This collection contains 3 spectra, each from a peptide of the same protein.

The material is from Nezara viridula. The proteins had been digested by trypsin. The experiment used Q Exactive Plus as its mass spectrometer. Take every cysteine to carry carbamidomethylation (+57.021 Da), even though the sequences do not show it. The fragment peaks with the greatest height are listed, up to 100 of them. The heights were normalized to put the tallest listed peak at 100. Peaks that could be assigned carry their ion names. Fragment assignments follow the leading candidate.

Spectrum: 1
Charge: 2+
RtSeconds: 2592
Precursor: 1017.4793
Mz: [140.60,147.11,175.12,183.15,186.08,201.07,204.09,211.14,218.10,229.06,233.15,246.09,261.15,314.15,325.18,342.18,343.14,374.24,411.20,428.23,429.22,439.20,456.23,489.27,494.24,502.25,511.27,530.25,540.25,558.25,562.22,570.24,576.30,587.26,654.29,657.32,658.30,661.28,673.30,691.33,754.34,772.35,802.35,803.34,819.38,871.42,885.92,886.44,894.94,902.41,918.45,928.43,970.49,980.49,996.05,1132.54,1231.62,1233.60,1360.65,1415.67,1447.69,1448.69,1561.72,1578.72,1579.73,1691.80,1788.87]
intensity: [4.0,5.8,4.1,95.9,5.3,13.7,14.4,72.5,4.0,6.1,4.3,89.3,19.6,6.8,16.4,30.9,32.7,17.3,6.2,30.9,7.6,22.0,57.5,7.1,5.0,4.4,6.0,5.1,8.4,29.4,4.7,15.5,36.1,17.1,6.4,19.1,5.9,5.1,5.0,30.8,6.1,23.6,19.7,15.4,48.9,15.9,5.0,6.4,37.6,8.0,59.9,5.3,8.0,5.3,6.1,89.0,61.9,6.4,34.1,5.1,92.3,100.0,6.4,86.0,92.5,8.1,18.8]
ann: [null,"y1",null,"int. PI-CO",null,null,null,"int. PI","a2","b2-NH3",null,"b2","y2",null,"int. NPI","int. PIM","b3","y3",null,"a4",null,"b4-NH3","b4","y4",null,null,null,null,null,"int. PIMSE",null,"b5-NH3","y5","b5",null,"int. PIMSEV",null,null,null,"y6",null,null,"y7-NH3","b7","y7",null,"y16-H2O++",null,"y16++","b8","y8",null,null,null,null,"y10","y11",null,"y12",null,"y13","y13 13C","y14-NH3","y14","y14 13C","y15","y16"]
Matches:
1. MNPIMSEVDVVQDSDLNK - confident

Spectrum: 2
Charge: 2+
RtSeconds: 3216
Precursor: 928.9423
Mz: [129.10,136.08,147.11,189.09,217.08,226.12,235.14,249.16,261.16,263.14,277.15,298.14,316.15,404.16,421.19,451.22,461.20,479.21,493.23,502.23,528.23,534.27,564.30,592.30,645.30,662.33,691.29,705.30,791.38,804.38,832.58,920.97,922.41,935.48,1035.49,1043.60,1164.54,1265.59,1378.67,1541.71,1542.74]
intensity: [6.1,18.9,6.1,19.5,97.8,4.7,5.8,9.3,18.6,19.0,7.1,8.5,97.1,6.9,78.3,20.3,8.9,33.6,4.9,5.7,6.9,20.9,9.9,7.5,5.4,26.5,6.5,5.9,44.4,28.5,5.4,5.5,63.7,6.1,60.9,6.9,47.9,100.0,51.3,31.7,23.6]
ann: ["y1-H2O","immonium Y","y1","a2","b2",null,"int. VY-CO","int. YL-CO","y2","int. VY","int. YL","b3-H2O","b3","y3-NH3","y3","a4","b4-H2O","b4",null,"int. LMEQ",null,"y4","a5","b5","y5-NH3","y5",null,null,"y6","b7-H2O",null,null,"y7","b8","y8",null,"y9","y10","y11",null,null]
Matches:
1. SEVYLTELMEQICNK - confident

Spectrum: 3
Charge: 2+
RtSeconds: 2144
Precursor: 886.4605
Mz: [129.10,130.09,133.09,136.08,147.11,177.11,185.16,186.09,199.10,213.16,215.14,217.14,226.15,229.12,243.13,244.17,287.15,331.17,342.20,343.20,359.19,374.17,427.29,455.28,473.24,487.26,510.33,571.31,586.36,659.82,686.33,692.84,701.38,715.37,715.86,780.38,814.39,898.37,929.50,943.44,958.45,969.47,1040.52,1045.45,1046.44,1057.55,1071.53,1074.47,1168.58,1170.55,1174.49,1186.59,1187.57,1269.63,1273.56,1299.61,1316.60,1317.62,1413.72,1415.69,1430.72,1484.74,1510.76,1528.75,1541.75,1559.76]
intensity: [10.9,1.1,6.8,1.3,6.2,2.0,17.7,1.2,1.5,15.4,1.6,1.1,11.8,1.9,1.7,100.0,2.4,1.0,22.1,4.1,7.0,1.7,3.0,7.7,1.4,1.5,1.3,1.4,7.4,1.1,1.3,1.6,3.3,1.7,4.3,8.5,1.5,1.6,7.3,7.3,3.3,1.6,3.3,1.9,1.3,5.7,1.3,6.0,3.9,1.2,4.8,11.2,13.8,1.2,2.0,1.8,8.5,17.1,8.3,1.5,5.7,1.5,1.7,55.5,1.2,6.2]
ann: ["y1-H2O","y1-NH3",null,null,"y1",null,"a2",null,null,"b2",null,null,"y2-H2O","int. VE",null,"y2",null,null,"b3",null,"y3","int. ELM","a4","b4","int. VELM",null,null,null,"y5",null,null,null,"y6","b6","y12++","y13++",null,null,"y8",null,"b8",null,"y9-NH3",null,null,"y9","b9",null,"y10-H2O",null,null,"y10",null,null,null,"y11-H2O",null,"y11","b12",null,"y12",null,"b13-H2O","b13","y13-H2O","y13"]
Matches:
1. LVELMEQDIDKVDPK - confident

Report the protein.
DUF3456 domain-containing protein (NEZAVI_LOCUS12350, A0A9P0HJL0).

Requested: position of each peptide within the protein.
LVELMEQDIDKVDPK (57-71), SEVYLTELMEQICNK (97-111), MNPIMSEVDVVQDSDLNK (138-155).

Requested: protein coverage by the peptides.
48 of 211 residues, which is 23%.